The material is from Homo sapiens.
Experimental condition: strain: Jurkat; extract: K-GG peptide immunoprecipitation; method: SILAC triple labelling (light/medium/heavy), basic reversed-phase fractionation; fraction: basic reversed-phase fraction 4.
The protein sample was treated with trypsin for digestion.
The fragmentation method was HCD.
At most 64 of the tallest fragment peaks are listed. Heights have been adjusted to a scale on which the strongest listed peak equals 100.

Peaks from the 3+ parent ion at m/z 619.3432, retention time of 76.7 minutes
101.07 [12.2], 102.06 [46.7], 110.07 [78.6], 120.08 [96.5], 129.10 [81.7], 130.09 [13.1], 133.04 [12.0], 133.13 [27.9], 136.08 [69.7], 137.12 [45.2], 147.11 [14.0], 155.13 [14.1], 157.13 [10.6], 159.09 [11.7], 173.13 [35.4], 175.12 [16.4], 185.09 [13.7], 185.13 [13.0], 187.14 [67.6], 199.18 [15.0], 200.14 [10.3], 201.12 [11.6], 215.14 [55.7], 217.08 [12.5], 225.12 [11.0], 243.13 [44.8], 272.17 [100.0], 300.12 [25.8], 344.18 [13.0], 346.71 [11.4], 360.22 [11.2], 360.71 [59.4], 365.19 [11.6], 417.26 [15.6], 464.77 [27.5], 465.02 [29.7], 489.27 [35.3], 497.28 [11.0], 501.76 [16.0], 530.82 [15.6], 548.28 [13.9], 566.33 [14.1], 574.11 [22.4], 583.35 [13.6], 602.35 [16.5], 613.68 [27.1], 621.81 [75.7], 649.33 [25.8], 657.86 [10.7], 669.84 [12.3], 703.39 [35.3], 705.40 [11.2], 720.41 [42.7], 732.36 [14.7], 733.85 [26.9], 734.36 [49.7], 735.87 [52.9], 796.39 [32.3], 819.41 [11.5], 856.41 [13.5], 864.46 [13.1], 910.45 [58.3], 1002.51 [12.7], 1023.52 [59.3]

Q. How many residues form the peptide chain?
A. The peptide is 15 residues long.

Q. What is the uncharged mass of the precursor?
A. 1855.008 Da; that is (m/z − 1.00728) times 3.

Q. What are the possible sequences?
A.
1) KINLNHLLNFTFEPR (prob. 99%)

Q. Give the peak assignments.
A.
102.06 E immonium
110.07 H immonium
120.08 F immonium
175.12 y1
272.17 y2
360.71 b6++
365.19 LNH internal
417.26 b7++
530.82 b9++
548.28 y4
566.33 b5-NH3
583.35 b5
613.68 p-NH3+++
649.33 y5
703.39 b6-NH3
720.41 b6
796.39 y6
864.46 y14++
910.45 y7
1023.52 y8